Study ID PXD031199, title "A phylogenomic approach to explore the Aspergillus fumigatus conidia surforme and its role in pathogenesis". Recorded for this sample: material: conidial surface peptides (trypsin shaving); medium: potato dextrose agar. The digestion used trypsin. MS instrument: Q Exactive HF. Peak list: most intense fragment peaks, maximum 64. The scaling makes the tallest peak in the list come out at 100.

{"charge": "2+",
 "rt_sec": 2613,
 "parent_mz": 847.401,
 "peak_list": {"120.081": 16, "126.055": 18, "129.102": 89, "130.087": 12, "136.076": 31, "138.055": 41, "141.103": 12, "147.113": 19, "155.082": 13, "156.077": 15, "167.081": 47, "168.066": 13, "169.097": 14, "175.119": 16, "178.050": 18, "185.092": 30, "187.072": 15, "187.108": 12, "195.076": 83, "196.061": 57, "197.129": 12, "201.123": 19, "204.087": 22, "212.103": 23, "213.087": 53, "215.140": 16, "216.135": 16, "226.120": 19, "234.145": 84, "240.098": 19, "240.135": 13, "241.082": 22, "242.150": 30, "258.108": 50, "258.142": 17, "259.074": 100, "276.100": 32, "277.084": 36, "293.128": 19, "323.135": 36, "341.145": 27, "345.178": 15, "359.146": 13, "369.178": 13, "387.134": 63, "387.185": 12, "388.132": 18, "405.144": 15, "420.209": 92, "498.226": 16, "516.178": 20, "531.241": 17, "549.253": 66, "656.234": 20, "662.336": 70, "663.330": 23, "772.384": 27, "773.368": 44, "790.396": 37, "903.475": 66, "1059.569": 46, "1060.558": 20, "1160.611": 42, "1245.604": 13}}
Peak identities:
m/z 147.113: y1
m/z 234.145: y2
m/z 420.209: y4
m/z 549.253: y5
m/z 662.336: y6
m/z 790.396: y7
m/z 903.475: y8
m/z 1059.569: y10
m/z 1160.611: y11
m/z 277.084: b2
m/z 405.144: b3
m/z 129.102: y1-H2O
m/z 130.087: y1-NH3
m/z 216.135: y2-H2O
m/z 345.178: y3-H2O
m/z 531.241: y5-H2O
m/z 772.384: y7-H2O
m/z 773.368: y7-NH3
m/z 387.185: y7-NH3++
m/z 213.087: b2-CH4SO
m/z 259.074: b2-H2O
m/z 341.145: b3-CH4SO
m/z 387.134: b3-H2O
m/z 516.178: b4-H2O
m/z 187.072: int. EG
m/z 240.098: int. QE-H2O
m/z 242.150: int. IQ
m/z 258.108: int. QE
m/z 276.100: int. M[Oxidation]Q
Ranking:
1) EM[Oxidation]QETGVIQLEGESK (prob. 99%)
Chemical formula: C69H116N18O29S | Monoisotopic mass: 1692.7876 Da | Share of listed intensity explained: 61% | Cleavages seen: 11 of 14 | Specificity: one end was not made by the enzyme